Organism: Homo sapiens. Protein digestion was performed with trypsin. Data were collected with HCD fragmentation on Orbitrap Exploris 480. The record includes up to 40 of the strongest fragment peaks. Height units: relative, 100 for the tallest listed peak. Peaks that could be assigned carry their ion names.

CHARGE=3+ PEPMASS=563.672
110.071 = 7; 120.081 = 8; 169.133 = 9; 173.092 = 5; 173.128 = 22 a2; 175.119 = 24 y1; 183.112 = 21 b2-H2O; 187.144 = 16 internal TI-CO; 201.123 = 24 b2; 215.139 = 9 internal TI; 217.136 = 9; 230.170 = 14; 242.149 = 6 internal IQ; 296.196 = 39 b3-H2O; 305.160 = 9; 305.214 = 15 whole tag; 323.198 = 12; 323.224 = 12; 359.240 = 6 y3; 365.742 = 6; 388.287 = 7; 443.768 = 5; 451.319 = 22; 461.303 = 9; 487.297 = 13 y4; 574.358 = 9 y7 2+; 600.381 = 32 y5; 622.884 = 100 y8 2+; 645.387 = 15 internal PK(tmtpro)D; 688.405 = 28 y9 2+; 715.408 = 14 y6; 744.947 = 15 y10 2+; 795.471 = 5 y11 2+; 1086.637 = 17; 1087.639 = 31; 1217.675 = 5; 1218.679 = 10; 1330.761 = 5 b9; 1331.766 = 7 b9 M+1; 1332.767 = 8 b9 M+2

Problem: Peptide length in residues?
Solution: Residue count: 12.

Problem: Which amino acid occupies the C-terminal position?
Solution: Arginine, written R.

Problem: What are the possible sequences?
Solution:
1) VTIMPK(tmtpro)DIQLAR	0.99

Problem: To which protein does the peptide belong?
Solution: Histone H3.3 (H3-3A, P84243), residues 118 to 129 (shared; other genes: 4).

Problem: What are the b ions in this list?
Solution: b2 and b9.

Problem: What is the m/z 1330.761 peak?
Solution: m/z 1330.761: b9, the first 9 residues (VTIMPKDIQ), charge 1+.

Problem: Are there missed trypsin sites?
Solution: The count is 1, after K6.